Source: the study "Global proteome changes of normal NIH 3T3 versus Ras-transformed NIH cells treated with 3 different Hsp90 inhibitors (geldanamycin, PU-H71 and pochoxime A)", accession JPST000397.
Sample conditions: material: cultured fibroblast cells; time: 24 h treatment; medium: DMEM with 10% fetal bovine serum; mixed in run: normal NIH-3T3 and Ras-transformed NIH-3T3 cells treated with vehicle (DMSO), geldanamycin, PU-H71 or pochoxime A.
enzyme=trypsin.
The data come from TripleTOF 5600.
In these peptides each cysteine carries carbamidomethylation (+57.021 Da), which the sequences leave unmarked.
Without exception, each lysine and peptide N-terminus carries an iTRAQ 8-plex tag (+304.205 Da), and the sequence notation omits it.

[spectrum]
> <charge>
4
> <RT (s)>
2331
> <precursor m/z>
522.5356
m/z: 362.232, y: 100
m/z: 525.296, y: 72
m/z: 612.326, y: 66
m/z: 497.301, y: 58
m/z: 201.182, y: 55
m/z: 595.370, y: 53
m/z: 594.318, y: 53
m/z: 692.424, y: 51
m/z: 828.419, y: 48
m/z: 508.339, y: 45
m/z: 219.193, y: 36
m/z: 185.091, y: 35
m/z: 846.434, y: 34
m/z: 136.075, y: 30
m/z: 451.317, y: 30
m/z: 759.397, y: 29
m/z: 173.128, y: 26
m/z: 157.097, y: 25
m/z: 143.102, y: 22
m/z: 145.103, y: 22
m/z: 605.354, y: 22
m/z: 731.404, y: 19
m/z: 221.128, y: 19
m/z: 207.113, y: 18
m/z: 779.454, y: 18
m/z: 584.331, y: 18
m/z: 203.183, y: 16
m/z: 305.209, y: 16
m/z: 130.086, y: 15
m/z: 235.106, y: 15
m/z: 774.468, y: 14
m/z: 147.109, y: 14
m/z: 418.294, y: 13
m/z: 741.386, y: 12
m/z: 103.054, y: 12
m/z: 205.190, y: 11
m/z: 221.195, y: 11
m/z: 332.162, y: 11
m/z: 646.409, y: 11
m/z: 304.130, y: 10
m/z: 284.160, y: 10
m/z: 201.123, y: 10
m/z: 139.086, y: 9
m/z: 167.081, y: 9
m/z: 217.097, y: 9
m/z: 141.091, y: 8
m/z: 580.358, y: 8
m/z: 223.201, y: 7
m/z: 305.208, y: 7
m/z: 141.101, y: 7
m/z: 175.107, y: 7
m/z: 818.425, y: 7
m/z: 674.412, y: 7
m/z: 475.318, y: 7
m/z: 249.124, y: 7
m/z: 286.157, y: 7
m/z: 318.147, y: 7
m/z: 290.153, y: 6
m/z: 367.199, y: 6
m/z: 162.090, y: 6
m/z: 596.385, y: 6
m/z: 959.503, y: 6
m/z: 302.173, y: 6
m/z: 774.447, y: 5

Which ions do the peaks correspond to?
y1 +K (451.317), y2 +G (508.339), y3 +S (595.370), y4 +P (692.424), y5 +S (779.454), b1 +G (362.232), b2 +Y (525.296), b3 +S (612.326), b4 +F (759.397), b5 +S (846.434), b6 +L (959.503), y4-H2O (674.412), b3-H2O (594.318), b4-H2O (741.386), b5-H2O (828.419), a2 (497.301), a3 (584.331), a4 (731.404), int(SP-CO) (157.097), int(SP-H2O) (167.081), int(SL-CO) (173.128), int(SP) (185.091), int(SL) (201.123), int(SF-CO) (207.113), int(SF-H2O) (217.097), int(TF-CO) (221.128), int(SF) (235.106), int(TF) (249.124), int(FSP) (332.162), Imm-Y (136.075)

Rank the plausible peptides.
GYSFSLTTFSPSGK
Confidence: firm, 99%

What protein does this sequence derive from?
Proteasome subunit alpha type-2 (Psma2, P49722), residues 5 to 18.